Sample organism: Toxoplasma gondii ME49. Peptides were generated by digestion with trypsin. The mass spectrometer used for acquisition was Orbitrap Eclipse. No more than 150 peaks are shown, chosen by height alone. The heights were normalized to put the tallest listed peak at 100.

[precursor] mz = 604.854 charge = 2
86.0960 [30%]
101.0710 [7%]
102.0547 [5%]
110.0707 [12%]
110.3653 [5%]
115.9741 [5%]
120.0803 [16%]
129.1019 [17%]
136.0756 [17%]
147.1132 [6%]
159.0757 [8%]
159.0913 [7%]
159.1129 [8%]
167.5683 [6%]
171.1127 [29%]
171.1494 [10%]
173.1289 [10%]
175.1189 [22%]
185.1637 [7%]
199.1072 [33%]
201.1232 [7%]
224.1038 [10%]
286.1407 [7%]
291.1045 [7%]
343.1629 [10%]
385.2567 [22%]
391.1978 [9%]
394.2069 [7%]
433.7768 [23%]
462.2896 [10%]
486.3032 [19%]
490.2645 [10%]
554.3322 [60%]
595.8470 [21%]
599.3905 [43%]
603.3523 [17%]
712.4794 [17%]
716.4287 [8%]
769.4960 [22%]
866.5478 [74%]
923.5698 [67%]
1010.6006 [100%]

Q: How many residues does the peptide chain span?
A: The peptide has 12 residues.

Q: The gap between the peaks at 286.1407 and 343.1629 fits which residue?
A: A gap of 57.0222 fits glycine (G), residue mass 57.0215.

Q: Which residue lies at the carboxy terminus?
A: Residue: arginine (R).

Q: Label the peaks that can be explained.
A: y10 = 1010.6006 | y8 = 866.5478 | y9 = 923.5698 | y11²⁺ = 554.3322 | y5 = 599.3905 | b2 = 199.1072 | immonium L/I = 86.0960 | a2 = 171.1127 | y8²⁺ = 433.7768 | y7 = 769.4960 | y1 = 175.1189 | y3 = 385.2567 | p-H2O²⁺ = 595.8470 | y4 = 486.3032 | y6 = 712.4794 | b4 = 343.1629 | y9²⁺ = 462.2896 | b3 = 286.1407

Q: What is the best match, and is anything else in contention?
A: TPSGPGLLTPLR
P(correct): 99%